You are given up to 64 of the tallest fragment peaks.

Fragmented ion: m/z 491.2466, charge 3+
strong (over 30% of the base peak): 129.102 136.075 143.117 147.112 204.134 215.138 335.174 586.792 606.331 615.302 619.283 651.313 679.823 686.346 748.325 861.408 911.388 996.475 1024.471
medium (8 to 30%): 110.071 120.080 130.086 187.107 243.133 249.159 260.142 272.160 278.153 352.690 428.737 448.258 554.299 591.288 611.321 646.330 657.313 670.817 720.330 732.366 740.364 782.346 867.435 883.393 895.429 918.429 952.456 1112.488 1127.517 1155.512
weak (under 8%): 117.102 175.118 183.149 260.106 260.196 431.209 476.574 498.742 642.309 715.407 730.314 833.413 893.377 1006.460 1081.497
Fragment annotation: 147.112 [y1 +K]; 335.174 [y2 +M[+57.0215]]; 448.258 [y3 +L]; 611.321 [y4 +Y]; 740.364 [y5 +E]; 586.792 [y8(2+) +REF]; 615.302 [y9(2+) +G]; 679.823 [y10(2+) +E]; 243.133 [b2 +LE]; 732.366 [b6]; 861.408 [b7 +E]; 431.209 [b7(2+)]; 1024.471 [b8 +Y]; 129.102 [y1-18]; 130.086 [y1-17]; 670.817 [y10-18(2+)]; 1006.460 [b8-18]; 215.138 [a2]; 272.160 [a3]; 833.413 [a7]; 996.475 [a8]; 120.080 [imm(F)]; 136.075 [imm(Y)]
Candidate sequences:
#1 LEGREFEYLM[+57.0215]K | leaning, 65%

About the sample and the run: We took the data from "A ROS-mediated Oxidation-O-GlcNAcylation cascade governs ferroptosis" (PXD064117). The sample was prepared from Homo sapiens. FOXK2 immunoprecipitates digested by S-Trap with trypsin/LysC; OGT gel bands in-gel trypsin digested, C8 ZipTip cleanup. nanoAcquity UPLC C18 nanoLC on Orbitrap Fusion Lumos; HCD-product-dependent EThcD for FOXK2, HCD for OGT. Proteins were proteolysed with trypsin. Spectra were recorded on Orbitrap Fusion Lumos using HCD fragmentation.